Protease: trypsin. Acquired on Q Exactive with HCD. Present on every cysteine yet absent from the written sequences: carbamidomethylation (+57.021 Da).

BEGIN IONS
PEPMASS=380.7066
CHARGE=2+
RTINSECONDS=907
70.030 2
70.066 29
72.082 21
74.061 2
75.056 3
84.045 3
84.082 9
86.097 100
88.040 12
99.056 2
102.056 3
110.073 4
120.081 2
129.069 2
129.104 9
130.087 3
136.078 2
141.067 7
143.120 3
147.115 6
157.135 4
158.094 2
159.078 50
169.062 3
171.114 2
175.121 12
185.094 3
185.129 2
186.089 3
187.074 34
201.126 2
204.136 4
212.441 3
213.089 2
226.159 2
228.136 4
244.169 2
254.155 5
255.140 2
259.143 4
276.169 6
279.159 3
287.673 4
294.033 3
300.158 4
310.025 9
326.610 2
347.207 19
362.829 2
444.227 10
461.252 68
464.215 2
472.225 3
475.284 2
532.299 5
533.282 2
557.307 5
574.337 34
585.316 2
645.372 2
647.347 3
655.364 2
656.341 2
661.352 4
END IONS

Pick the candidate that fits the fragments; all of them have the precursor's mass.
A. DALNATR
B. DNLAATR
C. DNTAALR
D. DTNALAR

Candidate A. Matched fragment ions of the b and y series: 9 for A, 4 for B, 2 for C and 2 for D.

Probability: 99%
Identified fragments: 175.121 (y1), 276.169 (y2), 347.207 (y3), 461.252 (y4), 574.337 (y5), 287.673 (y5++), 645.372 (y6), 187.074 (b2), 300.158 (b3), 158.094 (y1-NH3), 259.143 (y2-NH3), 444.227 (y4-NH3), 557.307 (y5-NH3), 279.159 (y5-NH3++), 169.062 (b2-H2O), 88.040 (a1), 159.078 (a2), 157.135 (internal-AL-CO), 185.129 (internal-AL), 186.089 (internal-NA), 228.136 (internal-LN), 74.061 (immonium T), 86.097 (immonium L/I)